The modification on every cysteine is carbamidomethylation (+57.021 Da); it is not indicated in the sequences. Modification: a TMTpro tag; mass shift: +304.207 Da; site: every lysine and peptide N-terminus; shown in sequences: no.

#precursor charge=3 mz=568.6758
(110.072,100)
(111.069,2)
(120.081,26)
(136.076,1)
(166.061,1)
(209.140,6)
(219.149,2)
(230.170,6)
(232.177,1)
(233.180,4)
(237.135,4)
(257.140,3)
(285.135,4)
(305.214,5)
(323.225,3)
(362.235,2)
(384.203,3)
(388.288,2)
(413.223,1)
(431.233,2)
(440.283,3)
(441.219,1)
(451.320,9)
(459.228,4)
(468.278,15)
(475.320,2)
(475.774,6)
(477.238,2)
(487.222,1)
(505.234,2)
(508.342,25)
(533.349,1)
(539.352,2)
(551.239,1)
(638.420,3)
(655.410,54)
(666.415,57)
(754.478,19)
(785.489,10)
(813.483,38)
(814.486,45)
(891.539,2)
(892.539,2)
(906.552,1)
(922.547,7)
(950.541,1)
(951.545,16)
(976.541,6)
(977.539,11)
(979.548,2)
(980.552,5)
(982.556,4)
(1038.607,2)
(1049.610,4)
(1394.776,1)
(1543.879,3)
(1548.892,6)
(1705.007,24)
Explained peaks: 451.320 = y(1), 508.342 = y(2), 655.410 = y(3), 754.478 = y(4), 891.539 = y(5), 1038.607 = y(6), 468.278 = b(1), 666.415 = b(3), 813.483 = b(4), 950.541 = b(5), 475.774 = b(5)(2+), 1049.610 = b(6), 440.283 = a(1), 539.352 = a(2), 638.420 = a(3), 785.489 = a(4), 922.547 = a(5), 209.140 = internal HV-28, 237.135 = internal HV, 257.140 = internal FH-28, 285.135 = internal FH, 384.203 = internal VFH, 110.072 = imm. H, 120.081 = imm. F, 136.076 = imm. Y, 305.214 = cleaved tag
Sequences that fit: {"YVVFHVFGK": 0.99}
Formula: C72[13C]14H128N14[15N]4O17 | Theoretical neutral mass: 1703.0056 Da | Error: -0.0 ppm | Explained intensity: 71% | Bond coverage: 7 of 8 | Source protein: von Willebrand factor (VWF, A0A9F2R5I8) | Protein positions: 650-658 | Neutral mass: 1703.006 Da | Residues the ladder does not order: none

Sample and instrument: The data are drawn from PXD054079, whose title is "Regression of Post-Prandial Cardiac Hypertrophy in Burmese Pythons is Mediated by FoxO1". Sample source (organism): Python bivittatus. Experimental condition: material: heart ventricle tissue; mixed: pooled feeding timepoints (TMT multiplex). Peptides were produced with trypsin as the protease. Spectrometer: Q Exactive HF-X. The software merged each recognised isotope cluster into one peak at charge 1.